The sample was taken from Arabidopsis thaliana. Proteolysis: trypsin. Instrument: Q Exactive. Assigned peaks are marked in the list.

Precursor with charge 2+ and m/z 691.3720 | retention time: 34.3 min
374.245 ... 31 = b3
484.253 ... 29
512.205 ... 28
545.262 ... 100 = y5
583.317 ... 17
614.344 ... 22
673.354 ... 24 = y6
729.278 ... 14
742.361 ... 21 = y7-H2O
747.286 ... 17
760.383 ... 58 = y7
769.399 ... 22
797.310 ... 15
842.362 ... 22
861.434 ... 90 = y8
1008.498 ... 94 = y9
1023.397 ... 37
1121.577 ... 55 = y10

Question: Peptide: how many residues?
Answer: 12 amino acid residues.

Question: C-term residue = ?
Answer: It is glutamine (Q).

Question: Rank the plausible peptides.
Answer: LFLFTSKPEATQ
Match confidence: 99%